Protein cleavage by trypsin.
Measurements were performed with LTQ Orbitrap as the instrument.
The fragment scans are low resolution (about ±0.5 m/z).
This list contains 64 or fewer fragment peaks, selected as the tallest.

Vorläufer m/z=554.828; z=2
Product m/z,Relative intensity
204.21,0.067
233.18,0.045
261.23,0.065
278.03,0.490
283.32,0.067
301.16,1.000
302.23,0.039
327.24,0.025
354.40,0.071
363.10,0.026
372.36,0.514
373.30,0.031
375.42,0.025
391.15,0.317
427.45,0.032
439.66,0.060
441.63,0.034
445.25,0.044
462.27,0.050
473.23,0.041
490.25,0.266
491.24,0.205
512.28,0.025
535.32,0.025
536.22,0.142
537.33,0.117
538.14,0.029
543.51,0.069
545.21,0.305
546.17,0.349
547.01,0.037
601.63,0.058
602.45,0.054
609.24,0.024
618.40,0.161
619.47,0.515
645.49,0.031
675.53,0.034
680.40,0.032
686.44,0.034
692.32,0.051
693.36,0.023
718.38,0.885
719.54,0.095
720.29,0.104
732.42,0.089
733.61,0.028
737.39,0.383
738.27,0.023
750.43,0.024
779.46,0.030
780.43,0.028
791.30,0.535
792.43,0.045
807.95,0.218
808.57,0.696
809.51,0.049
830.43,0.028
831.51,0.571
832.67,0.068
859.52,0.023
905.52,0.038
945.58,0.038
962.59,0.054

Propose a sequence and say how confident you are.
- YNIVQLAPGK[+6.0201]: near certain

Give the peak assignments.
278.03 b2, 363.10 a3, 391.15 b3, 462.27 a4, 490.25 b4, 546.17 parent-18^2, 618.40 b5, 619.47 y6, 718.38 y7, 719.54 y7 iso1, 831.51 y8, 832.67 y8 iso1, 945.58 y9

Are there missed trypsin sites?
Zero.

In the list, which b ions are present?
b2, b3, b4 and b5.

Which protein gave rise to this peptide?
Guanine nucleotide exchange factor SRM1 (SRM1, P21827), residues 221 to 230.

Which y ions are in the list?
y6, y7, y8 and y9.